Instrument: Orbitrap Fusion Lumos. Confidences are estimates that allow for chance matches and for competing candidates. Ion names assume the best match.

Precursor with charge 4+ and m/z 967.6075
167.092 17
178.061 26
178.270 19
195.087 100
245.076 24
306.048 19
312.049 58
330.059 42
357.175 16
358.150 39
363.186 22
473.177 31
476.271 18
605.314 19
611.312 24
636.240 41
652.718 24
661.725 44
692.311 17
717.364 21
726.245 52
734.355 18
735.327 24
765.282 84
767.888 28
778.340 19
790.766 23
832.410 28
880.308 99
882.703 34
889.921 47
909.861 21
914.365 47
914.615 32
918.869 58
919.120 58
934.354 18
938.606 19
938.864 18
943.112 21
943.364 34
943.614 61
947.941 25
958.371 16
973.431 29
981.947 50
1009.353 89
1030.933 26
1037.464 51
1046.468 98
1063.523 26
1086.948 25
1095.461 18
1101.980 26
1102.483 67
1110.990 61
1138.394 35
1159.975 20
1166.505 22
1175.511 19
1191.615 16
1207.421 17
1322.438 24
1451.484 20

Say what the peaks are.
167.092,a2
195.087,b2
245.076,int ED
358.150,b3
363.186,y3
473.177,b4
476.271,y4
605.314,y5
636.240,b5
661.725,b11-H3PO4(2+)
717.364,y12(2+)
726.245,b12-H3PO4(2+)
734.355,y6
765.282,b6
767.888,y13(2+)
790.766,b13-H3PO4(2+)
832.410,y14(2+)
880.308,b7
889.921,y15(2+)
943.112,parent-H3PO4(4+)
943.364,parent-H3PO4(4+) isotope
943.614,parent-H3PO4(4+) 2nd isotope
981.947,y17-H3PO4(2+)
1009.353,b8
1030.933,y17(2+)
1063.523,y9
1086.948,y18-NH3(2+)
1095.461,y18(2+)
1110.990,y19-H3PO4(2+)
1138.394,b9
1159.975,y19(2+)
1175.511,y20-H3PO4(2+)
1191.615,y10
1207.421,b10-H3PO4
1322.438,b11-H3PO4
1451.484,b12-H3PO4

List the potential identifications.
  GHYDYEDEES(ph)DEEES(ph)DDETNQKSNKEELSEK, firm, 98%

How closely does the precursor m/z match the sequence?
From the calculated m/z, 967.6073, an error of +0.2 ppm follows.

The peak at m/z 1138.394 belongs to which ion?
Identity of m/z 1138.394: b9 - the first 9 residues (GHYDYEDEE), charge 1+.

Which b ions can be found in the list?
b2, b3, b4, b5, b6, b7, b8 and b9.

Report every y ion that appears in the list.
y3, y4, y5, y6, y9, y10, y12, y13, y14, y15, y17, y18 and y19.